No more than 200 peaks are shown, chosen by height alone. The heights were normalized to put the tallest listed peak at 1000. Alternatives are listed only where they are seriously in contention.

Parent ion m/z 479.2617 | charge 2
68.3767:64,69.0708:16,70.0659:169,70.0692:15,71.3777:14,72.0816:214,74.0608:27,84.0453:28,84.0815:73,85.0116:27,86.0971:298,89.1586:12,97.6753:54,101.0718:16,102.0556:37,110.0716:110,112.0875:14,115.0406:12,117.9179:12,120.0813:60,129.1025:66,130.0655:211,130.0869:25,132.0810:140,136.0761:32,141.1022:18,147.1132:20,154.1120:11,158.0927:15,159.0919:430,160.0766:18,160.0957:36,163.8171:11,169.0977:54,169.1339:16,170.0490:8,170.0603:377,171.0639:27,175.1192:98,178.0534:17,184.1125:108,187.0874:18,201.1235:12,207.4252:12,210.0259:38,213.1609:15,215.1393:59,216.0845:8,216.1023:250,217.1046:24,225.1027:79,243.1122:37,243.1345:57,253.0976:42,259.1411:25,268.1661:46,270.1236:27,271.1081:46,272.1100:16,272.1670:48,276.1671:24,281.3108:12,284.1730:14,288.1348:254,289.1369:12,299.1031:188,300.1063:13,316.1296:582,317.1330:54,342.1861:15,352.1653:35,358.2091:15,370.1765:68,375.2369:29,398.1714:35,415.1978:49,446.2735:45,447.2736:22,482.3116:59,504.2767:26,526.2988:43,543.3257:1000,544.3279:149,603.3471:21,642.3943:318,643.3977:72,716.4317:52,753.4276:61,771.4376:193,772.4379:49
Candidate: WEVPAVTR (confidence 99%)
Mods: none
Molecular formula: C44H68N12O12
Calculated mass: 956.5080 Da
Precursor error: +0.9 ppm
Matched intensity: 57%
Bonds covered: 7 of 7
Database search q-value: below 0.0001
From protein: Phosphotyrosine protein phosphatase I domain-containing protein (LtaPh_0102000, A0A640K8P2)
Position in protein: 275-282
Protein's organism: Leishmania tarentolae
Peak annotations:
70.07 imm(P)
72.08 imm(V)
74.06 imm(T)
84.05 imm(E-H2O)
102.06 imm(E)
112.09 imm(R-NH3)
141.10 internal PA-CO
158.09 y1-NH3
159.09 imm(W)
160.10 imm(W) M+1
169.10 internal PA
175.12 y1
201.12 internal VT
259.14 y2-NH3
268.17 internal VPA
272.17 y5 2+
276.17 y2
288.13 a2
289.14 a2 M+1
316.13 b2
317.13 b2 M+1
358.21 y3-NH3
375.24 y3
415.20 b3
446.27 y4
447.27 y4 M+1
526.30 y5-NH3
543.33 y5
544.33 y5 M+1
642.39 y6
643.40 y6 M+1
753.43 y7-H2O
771.44 y7
772.44 y7 M+1

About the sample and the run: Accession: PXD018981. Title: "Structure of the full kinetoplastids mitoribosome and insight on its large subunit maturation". The study covers Leishmania tarentolae and Trypanosoma cruzi cruzi. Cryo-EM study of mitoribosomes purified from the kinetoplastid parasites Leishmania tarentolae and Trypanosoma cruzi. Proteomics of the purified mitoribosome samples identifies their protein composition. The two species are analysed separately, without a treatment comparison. Digestion: trypsin. Instrument: Q Exactive (fragmentation by HCD).